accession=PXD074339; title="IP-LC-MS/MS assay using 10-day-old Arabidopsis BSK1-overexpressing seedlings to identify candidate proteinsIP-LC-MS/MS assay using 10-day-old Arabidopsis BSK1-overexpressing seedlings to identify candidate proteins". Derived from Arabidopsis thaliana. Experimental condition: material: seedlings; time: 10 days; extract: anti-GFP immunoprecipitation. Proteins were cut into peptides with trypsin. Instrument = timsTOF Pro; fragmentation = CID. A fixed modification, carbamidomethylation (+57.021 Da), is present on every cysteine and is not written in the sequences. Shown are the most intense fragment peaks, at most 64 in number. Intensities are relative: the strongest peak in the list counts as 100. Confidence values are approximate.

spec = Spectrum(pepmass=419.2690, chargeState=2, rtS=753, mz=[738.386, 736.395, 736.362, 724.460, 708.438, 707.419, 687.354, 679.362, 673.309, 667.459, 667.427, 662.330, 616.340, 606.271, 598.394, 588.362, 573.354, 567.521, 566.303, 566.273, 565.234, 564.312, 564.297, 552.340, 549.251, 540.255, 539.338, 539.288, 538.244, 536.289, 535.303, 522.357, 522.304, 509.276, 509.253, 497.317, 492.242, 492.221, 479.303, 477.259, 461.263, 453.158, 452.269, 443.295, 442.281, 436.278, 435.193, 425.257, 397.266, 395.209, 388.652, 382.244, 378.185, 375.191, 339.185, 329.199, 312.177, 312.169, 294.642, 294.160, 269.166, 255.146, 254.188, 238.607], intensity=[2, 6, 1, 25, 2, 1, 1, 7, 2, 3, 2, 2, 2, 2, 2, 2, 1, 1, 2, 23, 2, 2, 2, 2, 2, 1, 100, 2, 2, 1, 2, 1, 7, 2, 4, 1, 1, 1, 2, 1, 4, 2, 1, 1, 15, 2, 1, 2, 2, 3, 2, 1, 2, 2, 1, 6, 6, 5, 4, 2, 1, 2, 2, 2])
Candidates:
1. LGKPIGPR (prob. 99%)
Modifications: none; Formula: C38H68N12O9; Error: +0.3 ppm; Matched intensity: 55%; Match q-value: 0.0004; Neutral mass: 836.523 Da; Residues whose order the peaks leave open: G6-R8
Marked peaks: 255.146 -> y2-17; 312.169 -> y3-17; 329.199 -> y3; 425.257 -> y4-17; 442.281 -> y4; 522.304 -> y5-17; 539.338 -> y5; 667.427 -> y6; 707.419 -> y7-17; 724.460 -> y7